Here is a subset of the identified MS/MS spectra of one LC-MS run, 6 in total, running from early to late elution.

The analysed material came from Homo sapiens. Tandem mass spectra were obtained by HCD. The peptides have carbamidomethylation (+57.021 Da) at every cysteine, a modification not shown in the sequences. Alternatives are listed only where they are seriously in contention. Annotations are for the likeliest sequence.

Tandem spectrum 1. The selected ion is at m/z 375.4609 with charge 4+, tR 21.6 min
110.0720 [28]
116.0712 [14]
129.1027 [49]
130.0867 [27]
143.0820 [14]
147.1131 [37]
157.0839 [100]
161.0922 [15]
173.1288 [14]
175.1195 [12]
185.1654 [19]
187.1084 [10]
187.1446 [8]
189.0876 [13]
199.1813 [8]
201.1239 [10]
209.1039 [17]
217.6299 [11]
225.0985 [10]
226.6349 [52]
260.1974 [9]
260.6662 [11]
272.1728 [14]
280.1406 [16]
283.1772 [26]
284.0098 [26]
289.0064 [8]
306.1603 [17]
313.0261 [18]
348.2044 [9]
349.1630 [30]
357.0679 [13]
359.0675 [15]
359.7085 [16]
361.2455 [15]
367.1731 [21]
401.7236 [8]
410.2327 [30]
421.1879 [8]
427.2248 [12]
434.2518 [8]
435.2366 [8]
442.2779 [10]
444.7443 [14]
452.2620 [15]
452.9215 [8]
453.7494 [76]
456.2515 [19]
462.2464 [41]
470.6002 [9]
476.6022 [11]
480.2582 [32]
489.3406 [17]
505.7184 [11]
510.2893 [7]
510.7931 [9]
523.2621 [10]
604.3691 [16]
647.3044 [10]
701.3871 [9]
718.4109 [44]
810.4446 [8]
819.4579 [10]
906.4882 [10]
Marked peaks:
mz,ion
147.1131,y_1 +K
260.1974,y_2 +I
361.2455,y_3 +T
489.3406,y_4 +K
604.3691,y_5 +D
718.4109,y_6 +N
359.7085,y_6^2
819.4579,y_7 +T
410.2327,y_7^2
906.4882,y_8 +S
453.7494,y_8^2
510.2893,y_9^2 +L
452.9215,y_12^3 +HSL
476.6022,y_13^3 +A
143.0820,b_2 +AA
280.1406,b_3 +H
367.1731,b_4 +S
480.2582,b_5 +L
129.1027,y_1-H2O
130.0867,y_1-NH3
701.3871,y_6-NH3
401.7236,y_7-NH3^2
444.7443,y_8-H2O^2
349.1630,b_4-H2O
462.2464,b_5-H2O
452.2620,a_5
161.0922,internal ST-CO
173.1288,internal SL-CO
189.0876,internal ST
201.1239,internal SL
209.1039,internal AH
225.0985,internal HS
110.0720,immonium H
510.7931,y_9^2+i
Leading candidate: AAHSLLSTNDKTIK
Match probability: 99%

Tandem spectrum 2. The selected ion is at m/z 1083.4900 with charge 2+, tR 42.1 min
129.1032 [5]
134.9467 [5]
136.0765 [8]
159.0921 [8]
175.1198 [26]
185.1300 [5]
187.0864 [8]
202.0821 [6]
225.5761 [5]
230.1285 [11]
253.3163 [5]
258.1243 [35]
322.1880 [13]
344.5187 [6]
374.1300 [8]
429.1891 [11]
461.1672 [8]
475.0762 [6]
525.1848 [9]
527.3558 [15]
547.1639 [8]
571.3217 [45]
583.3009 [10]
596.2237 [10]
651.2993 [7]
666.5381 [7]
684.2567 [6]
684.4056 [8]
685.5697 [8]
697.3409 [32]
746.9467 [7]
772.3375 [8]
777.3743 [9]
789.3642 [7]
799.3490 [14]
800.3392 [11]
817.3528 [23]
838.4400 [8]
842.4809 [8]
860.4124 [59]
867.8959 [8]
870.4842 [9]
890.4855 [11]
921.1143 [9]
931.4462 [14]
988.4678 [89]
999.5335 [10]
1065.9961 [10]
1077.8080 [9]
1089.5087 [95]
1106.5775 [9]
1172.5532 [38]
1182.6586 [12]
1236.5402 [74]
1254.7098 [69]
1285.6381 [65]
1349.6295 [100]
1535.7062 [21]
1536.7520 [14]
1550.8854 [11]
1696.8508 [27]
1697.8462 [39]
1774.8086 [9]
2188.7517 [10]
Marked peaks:
mz,ion
175.1198,y_1 +R
322.1880,y_2 +F
583.3009,y_4 +NF
697.3409,y_5 +N
860.4124,y_6 +Y
931.4462,y_7 +A
988.4678,y_8 +G
1089.5087,y_9 +T
1236.5402,y_10 +M[+15.9949]
1349.6295,y_11 +I
258.1243,b_2 +AW
429.1891,b_4 +NG
817.3528,b_8
1172.5532,y_10-CH4SO
1285.6381,y_11-CH4SO
799.3490,b_8-H2O
230.1285,a_2
374.1300,internal NGSD
136.0765,immonium Y
159.0921,immonium W
Leading candidate: AWNGSDSVIM[+15.9949]TGAYNNFFR
Match probability: 99%

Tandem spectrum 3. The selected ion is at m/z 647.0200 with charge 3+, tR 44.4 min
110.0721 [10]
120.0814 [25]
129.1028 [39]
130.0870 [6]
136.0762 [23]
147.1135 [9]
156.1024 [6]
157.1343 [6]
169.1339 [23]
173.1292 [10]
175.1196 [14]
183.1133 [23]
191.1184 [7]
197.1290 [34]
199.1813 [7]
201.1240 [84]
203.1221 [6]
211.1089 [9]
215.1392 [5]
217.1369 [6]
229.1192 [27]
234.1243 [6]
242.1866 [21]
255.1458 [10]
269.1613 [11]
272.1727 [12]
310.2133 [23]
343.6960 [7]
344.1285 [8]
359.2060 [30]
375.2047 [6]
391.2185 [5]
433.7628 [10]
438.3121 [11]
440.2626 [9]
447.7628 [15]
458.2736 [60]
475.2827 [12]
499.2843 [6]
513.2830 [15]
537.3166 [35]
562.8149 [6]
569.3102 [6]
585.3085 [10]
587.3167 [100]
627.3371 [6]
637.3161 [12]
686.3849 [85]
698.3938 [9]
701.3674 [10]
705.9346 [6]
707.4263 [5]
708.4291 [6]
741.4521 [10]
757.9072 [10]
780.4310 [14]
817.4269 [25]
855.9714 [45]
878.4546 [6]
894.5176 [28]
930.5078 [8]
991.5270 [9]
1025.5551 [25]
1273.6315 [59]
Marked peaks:
mz,ion
175.1196,y_1 +R
272.1727,y_2 +P
359.2060,y_3 +S
458.2736,y_4 +V
587.3167,y_5 +E
686.3849,y_6 +V
343.6960,y_6^2
817.4269,y_7 +M
930.5078,y_8 +L
1273.6315,y_11 +PMD
637.3161,y_11^2
701.3674,y_12^2 +K
757.9072,y_13^2 +L
855.9714,y_15^2 +PV
229.1192,b_2 +Q[+0.9840]V
894.5176,b_8
447.7628,b_8^2
627.3371,b_11^2 +DLM
255.1458,y_2-NH3
440.2626,y_4-H2O
569.3102,y_5-H2O
211.1089,b_2-H2O
991.5270,b_9-H2O
201.1240,a_2
169.1339,internal VP-CO
197.1290,internal VP
242.1866,internal LK
310.2133,internal PVL
344.1285,internal PMD
438.3121,internal PVLK
Leading candidate: Q[+0.9840]VPVLKPMDLMVEVSPR
Match probability: 99%

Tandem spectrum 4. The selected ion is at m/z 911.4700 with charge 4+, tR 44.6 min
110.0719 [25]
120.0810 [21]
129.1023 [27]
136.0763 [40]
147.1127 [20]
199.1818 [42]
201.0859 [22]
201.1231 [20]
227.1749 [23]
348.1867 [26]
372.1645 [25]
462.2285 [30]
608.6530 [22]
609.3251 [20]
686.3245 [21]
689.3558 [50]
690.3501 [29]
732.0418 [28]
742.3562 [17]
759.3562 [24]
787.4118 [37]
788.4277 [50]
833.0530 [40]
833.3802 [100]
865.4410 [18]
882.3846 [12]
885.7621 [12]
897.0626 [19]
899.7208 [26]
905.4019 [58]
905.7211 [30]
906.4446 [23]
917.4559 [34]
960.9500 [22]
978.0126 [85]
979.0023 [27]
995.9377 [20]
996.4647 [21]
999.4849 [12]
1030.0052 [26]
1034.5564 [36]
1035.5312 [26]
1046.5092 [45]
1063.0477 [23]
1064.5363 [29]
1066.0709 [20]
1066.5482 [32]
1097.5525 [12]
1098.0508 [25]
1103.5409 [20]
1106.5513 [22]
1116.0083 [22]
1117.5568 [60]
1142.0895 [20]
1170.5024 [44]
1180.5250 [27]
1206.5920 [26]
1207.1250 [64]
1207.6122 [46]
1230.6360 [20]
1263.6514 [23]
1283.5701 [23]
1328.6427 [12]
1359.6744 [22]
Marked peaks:
mz,ion
147.1127,y_1 +K
348.1867,y_4 +GSG
462.2285,y_5 +N
689.3558,y_7 +NL
788.4277,y_8 +V
917.4559,y_9 +E
1046.5092,y_10 +E
1117.5568,y_11 +A
1230.6360,y_12 +L
1359.6744,y_13 +E
608.6530,b_17^3
978.0126,b_18^2 +M
1034.5564,b_19^2 +L
1063.0477,b_20^2 +G
1142.0895,b_22^2 +SA
1206.5920,b_23^2 +E
129.1023,y_1-H2O
1097.5525,b_21-H2O^2
1098.0508,b_21-NH3^2
110.0719,immonium H
120.0810,immonium F
Leading candidate: KTIGTKPVAHIDQFTADMLGSAELAEEVNLNGSGK at M+1
Match probability: 90%

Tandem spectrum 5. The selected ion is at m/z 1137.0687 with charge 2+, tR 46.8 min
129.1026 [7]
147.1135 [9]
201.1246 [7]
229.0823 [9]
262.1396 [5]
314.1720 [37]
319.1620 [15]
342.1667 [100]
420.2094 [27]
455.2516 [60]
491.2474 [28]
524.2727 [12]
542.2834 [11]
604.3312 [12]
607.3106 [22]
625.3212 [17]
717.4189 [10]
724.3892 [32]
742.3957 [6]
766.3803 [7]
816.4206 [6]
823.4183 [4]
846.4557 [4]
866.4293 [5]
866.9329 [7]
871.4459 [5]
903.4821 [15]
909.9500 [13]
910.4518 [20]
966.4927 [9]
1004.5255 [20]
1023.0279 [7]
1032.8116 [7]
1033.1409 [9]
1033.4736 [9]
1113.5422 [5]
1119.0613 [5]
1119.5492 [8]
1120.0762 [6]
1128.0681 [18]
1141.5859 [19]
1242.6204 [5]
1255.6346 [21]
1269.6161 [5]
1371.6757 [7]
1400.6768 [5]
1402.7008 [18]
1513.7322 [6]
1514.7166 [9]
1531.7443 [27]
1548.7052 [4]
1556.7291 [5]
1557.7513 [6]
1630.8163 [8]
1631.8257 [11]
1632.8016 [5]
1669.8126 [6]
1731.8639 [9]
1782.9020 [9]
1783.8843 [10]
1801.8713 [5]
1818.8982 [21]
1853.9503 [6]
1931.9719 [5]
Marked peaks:
mz,ion
147.1135,y_1 +K
262.1396,y_2 +D
319.1620,y_3 +G
420.2094,y_4 +T
491.2474,y_5 +A
604.3312,y_6 +L
717.4189,y_7 +L
846.4557,y_8 +E
903.4821,y_9 +G
1004.5255,y_10 +T
1141.5859,y_11 +H
1255.6346,y_12 +N
1402.7008,y_13 +F
1531.7443,y_14 +E
766.3803,y_14^2
1630.8163,y_15 +V
1731.8639,y_16 +T
866.4293,y_16^2
1818.8982,y_17 +S
909.9500,y_17^2
1931.9719,y_18 +I
966.4927,y_18^2
1023.0279,y_19^2 +I
229.0823,b_2 +[+42.0106]-AD
342.1667,b_3 +I
455.2516,b_4 +I
542.2834,b_5 +S
742.3957,b_7 +TV
871.4459,b_8 +E
1269.6161,b_11 +FNH
1556.7291,b_14 +TGE
1669.8126,b_15 +L
1782.9020,b_16 +L
1853.9503,b_17 +A
129.1026,y_1-H2O
1513.7322,y_14-H2O
1514.7166,y_14-NH3
1801.8713,y_17-NH3
524.2727,b_5-H2O
625.3212,b_6-H2O
724.3892,b_7-H2O
314.1720,a_3
1128.0681,precursor-H2O^2
201.1246,internal IS
866.9329,y_16^2+i
910.4518,y_17^2+i
1631.8257,y_15+i
Leading candidate: [+42.0106]-ADIISTVEFNHTGELLATGDK
Match probability: 99%

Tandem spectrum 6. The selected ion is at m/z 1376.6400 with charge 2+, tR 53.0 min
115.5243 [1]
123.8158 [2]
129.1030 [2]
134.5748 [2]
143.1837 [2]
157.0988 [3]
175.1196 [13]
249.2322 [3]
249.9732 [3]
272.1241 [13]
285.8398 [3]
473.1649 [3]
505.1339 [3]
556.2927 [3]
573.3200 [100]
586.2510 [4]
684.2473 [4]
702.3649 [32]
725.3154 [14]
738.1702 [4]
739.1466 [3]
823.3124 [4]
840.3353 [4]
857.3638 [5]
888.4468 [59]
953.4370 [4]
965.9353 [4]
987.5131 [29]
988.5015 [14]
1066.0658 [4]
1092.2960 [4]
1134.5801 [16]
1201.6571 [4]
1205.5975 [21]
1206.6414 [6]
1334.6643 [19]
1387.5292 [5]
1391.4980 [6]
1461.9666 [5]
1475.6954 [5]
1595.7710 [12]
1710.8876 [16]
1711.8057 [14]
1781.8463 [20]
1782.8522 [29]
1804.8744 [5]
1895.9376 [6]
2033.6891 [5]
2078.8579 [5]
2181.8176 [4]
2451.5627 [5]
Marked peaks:
mz,ion
175.1196,y_1 +R
573.3200,y_5
702.3649,y_6 +E
888.4468,y_7 +W
987.5131,y_8 +V
1134.5801,y_9 +F
1334.6643,y_11 +EA
1595.7710,y_13 +NF
1781.8463,y_15 +AD
157.0988,b_2 +GV
272.1241,b_3 +D
857.3638,b_8
556.2927,y_5-NH3
725.3154,b_7-NH3
840.3353,b_8-NH3
953.4370,b_9-NH3
129.1030,a_2
473.1649,internal NNED
1782.8522,y_15+i
Leading candidate: GVDINNEDIADNFEAFVWEPAMVR at M+1
Match probability: 85%